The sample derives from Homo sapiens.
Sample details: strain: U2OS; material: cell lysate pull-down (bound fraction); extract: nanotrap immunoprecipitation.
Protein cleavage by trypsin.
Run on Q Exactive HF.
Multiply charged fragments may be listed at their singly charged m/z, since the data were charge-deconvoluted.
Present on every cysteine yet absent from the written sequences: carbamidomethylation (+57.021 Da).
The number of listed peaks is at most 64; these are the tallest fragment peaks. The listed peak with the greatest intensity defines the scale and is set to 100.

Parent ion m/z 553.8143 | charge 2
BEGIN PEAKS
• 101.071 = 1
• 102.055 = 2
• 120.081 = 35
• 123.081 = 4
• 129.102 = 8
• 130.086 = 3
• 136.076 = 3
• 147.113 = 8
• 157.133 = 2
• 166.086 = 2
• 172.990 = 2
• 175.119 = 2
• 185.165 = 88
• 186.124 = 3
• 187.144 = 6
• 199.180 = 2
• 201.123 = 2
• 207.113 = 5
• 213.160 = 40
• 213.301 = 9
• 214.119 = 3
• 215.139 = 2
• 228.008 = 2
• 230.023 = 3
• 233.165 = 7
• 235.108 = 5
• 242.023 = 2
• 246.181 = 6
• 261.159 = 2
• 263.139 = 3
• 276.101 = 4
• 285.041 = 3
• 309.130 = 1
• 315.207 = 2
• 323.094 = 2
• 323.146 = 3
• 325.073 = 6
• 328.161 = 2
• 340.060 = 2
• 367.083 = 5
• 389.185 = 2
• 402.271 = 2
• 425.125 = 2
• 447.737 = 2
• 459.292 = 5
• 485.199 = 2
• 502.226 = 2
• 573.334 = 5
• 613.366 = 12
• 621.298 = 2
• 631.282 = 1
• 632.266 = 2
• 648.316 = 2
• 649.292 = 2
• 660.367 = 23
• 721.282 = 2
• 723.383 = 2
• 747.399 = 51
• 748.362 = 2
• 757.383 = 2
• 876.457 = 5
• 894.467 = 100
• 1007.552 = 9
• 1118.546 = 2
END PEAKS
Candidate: VLFSSNGGVVK - 99%
Molecular formula: C50H83N13O15
Monoisotopic mass: 1105.6132 Da
Precursor error: +0.8 ppm
Explained intensity: 78%
Bonds covered: 9 of 10
Protein: Polypyrimidine tract-binding protein 1 (PTBP1, P26599)
Residues: 498-508
Species: Homo sapiens
Precursor neutral mass: 1105.614 Da
Residues the ladder does not order: G8-V9
Interpreted peaks: 147.113: y1, 246.181: y2, 402.271: y4, 459.292: y5, 573.334: y6, 660.367: y7, 747.399: y8, 894.467: y9, 447.737: y9²⁺, 1007.552: y10, 213.160: b2, 129.102: y1-H2O, 130.086: y1-NH3, 876.457: y9-H2O, 185.165: a2, 207.113: internal-FS-CO, 214.119: internal-GGV, 233.165: internal-LF-CO, 235.108: internal-FS, 261.159: internal-LF, 328.161: internal-NGGV, 120.081: imm(F)